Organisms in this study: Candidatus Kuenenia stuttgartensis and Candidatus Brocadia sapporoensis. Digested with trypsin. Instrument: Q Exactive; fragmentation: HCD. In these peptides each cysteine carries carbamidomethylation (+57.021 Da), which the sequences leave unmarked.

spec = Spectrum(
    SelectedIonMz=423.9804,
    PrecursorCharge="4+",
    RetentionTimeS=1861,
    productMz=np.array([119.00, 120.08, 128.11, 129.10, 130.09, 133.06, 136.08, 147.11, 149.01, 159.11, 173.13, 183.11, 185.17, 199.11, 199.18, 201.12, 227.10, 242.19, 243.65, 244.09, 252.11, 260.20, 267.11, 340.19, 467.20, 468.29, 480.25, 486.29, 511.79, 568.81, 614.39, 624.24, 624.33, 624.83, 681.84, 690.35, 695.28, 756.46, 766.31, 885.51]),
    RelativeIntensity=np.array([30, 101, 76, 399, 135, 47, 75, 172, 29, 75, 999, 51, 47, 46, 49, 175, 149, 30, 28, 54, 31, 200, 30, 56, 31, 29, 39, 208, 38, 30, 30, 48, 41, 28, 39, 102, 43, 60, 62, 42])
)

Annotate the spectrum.
a(2): 173.13
y(1)-H2O: 129.10
y(4): 486.29
y(2): 260.20
b(2): 201.12
y(1): 147.11
PE internal: 227.10
y(1)-NH3: 130.09
y(12)(2+): 690.35
y(7): 756.46
PEI internal: 340.19
DQ internal: 244.09
b(2)-H2O: 183.11
PE-CO internal: 199.11
y(8): 885.51
y(12)-NH3(2+): 681.84
y(9)(2+): 511.79
NH internal: 252.11
HE internal: 267.11
y(10)(2+): 568.81
y(2)-H2O: 242.19
y(5): 614.39
y(4)-H2O: 468.29
y(4)(2+): 243.65

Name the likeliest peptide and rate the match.
SLIDQNHEAAKPEIK
Confidence: 0.99
Next best: none close

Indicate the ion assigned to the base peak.
The peak at m/z 173.13 is the ion a(2), which here means the first 2 residues (SL), charge 1+, minus CO.

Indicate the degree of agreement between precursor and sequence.
Using the theoretical m/z of 423.9783, one obtains an error of +4.9 ppm.

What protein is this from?
YfdX protein (kuste3993, Q1Q417, Kuenenia stuttgartiensis), residues 96 to 110.